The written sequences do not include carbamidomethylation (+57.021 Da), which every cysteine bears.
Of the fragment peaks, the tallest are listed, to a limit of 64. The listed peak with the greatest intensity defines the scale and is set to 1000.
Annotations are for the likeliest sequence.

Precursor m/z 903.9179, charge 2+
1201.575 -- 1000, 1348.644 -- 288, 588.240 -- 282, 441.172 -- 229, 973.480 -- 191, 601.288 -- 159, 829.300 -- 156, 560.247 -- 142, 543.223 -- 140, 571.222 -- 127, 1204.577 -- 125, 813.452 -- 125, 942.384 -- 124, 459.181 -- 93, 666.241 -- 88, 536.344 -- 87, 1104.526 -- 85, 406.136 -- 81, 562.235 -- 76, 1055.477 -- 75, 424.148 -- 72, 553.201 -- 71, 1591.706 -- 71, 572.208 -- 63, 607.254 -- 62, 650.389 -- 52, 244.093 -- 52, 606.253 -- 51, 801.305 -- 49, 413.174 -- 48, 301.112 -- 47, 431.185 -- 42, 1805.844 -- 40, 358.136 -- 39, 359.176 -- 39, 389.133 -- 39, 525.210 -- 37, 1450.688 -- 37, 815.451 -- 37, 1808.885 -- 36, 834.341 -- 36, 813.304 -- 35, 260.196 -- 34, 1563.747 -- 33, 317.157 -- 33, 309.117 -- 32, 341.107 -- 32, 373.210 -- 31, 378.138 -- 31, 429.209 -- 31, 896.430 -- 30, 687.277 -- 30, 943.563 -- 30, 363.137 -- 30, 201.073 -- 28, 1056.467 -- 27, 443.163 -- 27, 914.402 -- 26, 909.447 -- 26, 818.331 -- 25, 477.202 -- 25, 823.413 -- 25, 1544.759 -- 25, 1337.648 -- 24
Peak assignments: y2 +IK (260.20), y4 +YL (536.34), y5 +N (650.39), y6 +Y (813.45), y7 +C (973.48), y8 +M (1104.53), y9 +P (1201.58), y9(2+) (601.29), y10 +F (1348.64), y13 +GGT (1563.75), b2 +DQ (244.09), b3 +G (301.11), b4 +G (358.14), b5 +T (459.18), b6 +F (606.25), b8 +PM (834.34), b4-17 (341.11), b5-18 (441.17), b6-18 (588.24), PMC internal (389.13), PMCYN internal (666.24), PMCYNY internal (829.30)
Best candidate: DQGGTFPMCYNYLIK - almost certain, 99%
Mods: only the fixed ones
Calculated monoisotopic mass: 1805.8117 Da
Precursor mass error: +5.3 ppm
Matched intensity: 60%
Source protein: Mucin-2 (Muc5b, E9Q5I3)
Protein positions: 1942-1956
Observed mass: 1805.821 Da
Stretches of unproven order: D1-Q2, Y12-L13, I14-K15

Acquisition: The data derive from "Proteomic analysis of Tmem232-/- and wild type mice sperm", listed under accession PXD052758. The sample was obtained from Mus musculus. Cleavage enzyme: trypsin. Tandem mass spectra were obtained on timsTOF Pro. Fragments with a clear isotope pattern were recalculated as singly charged ions.